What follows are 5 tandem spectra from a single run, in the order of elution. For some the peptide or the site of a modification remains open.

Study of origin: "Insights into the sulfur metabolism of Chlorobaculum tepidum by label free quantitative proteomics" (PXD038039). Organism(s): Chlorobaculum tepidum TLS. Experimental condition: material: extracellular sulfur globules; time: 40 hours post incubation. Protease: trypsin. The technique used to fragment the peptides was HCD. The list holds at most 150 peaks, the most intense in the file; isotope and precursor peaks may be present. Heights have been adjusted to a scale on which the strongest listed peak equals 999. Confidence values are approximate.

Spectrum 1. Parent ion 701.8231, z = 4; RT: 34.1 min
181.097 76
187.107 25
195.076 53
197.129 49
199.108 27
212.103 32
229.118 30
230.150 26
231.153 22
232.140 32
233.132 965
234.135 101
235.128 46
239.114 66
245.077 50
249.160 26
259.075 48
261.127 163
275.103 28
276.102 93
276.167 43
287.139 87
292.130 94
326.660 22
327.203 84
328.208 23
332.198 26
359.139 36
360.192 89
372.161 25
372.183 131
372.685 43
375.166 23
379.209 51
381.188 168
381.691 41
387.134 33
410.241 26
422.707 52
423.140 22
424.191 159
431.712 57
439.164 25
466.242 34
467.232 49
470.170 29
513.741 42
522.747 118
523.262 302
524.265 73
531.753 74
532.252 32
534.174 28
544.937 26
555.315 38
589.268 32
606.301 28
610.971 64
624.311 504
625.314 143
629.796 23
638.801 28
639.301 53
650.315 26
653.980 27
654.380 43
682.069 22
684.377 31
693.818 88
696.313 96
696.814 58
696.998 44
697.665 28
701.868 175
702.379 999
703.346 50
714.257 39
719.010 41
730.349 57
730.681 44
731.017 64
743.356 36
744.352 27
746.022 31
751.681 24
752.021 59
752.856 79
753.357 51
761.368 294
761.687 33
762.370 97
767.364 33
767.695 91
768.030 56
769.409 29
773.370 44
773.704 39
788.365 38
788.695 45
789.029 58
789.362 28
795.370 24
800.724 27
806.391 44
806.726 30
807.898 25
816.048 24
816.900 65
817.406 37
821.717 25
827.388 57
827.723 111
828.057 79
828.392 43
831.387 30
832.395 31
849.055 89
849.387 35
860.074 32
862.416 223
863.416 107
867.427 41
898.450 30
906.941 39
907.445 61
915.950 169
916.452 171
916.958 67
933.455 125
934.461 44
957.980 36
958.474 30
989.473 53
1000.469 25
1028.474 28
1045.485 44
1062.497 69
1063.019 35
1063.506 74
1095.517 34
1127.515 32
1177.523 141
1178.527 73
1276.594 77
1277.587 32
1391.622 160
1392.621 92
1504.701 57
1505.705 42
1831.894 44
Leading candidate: not identified
Observed mass: 2803.263 Da

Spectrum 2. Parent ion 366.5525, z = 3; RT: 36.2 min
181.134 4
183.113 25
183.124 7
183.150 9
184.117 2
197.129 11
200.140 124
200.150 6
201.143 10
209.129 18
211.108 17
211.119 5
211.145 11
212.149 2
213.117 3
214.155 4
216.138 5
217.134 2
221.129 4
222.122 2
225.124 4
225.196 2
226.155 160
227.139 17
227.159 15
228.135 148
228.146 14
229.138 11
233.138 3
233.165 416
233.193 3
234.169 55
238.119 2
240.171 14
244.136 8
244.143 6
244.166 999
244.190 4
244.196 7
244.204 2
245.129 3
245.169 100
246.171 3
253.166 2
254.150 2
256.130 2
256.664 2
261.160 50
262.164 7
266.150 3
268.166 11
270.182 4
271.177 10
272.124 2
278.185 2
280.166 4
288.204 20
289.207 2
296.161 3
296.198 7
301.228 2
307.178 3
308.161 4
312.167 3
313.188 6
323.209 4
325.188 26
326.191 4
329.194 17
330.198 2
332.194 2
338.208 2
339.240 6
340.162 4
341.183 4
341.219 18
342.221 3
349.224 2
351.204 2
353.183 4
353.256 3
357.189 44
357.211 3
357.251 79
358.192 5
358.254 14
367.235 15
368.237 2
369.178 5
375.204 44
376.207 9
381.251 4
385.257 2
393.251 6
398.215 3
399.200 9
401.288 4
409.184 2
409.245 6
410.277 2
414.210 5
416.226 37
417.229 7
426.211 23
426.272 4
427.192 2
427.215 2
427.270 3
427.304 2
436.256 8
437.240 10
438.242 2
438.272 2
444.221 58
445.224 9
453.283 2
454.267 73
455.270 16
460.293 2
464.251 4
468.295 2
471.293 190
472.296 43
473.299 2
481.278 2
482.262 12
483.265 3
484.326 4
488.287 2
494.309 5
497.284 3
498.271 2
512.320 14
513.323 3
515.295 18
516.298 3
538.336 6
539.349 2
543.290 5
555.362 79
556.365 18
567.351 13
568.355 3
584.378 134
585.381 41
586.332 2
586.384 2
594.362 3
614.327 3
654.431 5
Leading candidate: unidentified
Observed mass: 1096.636 Da

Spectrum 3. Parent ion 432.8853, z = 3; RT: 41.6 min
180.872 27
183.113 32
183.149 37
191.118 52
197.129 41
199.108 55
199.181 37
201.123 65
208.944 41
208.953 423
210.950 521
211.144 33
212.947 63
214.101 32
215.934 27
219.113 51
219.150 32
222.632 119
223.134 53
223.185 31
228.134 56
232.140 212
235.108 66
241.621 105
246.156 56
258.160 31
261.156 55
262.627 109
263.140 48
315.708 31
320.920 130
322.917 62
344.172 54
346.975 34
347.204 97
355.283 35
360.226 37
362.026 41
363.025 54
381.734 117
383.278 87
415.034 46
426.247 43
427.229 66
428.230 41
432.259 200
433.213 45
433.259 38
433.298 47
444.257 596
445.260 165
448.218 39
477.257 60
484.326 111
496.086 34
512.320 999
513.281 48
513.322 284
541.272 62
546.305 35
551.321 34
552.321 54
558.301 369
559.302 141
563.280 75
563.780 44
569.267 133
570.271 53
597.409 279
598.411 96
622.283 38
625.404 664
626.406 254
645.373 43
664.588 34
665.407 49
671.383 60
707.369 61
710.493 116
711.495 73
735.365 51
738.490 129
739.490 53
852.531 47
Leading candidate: no reliable match
Observed mass: 1295.634 Da
A peptide near this m/z would explain some peaks: RLIEIINPTAR [z=3] - 246.156 is y_2+, 347.204 is y_3+, 383.278 is b_3+, 444.257 is y_4+, 512.320 is b_4+, 558.301 is y_5+, 625.404 is b_5+, 671.383 is y_6+, 738.490 is b_6+, 852.531 is b_7+

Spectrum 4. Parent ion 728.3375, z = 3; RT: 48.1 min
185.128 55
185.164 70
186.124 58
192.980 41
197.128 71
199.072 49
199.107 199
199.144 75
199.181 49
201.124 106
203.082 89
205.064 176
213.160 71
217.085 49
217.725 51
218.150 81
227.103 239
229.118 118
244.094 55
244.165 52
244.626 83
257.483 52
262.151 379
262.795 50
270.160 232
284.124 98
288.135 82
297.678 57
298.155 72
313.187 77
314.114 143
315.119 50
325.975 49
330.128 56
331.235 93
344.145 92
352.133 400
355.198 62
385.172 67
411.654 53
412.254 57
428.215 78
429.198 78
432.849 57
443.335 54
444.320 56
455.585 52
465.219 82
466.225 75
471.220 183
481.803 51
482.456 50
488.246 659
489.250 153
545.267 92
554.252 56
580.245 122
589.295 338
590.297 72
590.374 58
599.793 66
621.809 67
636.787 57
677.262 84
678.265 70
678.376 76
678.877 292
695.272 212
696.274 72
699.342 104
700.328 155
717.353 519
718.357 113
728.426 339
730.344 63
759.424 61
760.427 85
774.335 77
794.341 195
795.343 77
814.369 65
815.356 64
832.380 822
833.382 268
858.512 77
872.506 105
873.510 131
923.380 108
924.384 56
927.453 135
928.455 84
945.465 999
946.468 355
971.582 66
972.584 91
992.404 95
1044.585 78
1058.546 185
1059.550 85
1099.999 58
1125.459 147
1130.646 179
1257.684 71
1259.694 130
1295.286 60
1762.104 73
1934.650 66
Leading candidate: unassigned
Observed mass: 2181.991 Da

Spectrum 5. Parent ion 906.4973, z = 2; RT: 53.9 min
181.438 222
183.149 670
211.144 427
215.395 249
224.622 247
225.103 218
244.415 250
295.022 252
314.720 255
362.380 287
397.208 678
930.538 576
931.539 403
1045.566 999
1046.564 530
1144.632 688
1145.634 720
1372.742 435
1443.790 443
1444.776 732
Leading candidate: unidentified
Observed mass: 1810.980 Da